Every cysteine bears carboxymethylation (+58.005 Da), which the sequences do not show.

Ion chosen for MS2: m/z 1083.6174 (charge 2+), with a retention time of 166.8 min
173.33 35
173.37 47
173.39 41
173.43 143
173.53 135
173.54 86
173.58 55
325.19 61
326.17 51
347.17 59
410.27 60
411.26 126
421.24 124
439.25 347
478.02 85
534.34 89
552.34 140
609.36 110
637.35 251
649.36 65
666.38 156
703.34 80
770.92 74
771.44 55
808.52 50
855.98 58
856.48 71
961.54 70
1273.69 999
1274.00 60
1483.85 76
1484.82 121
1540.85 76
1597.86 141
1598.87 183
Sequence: QLTLLGGPIPNTGAALDFVLR
Conf.: good, 90%
Elemental formula: C99H164N26O28
Intensity explained: 69%
Backbone bonds with an ion: 8 of 20
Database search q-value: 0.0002
Fragment assignments: b3-H2O 325.19, b3-NH3 326.17, b4-NH3 439.25, y4 534.34, b5-NH3 552.34, b6-NH3 609.36, y12^2+ 637.35, y5 649.36, b7-NH3 666.38, y15^2+ 770.92, y17^2+ 855.98, y17^2+ isotope 856.48, y9 961.54, y12 1273.69, y14 1483.85, y15 1540.85, y16 1597.86, y16 isotope 1598.87

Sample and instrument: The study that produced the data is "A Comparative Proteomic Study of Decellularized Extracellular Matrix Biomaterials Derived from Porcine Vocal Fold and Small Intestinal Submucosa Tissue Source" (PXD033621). Sample organism: Sus scrofa. The sample: material: small intestinal submucosa; treatment: decellularized (commercial). The digest was prepared with trypsin. What were the spectra measured on? Orbitrap Fusion.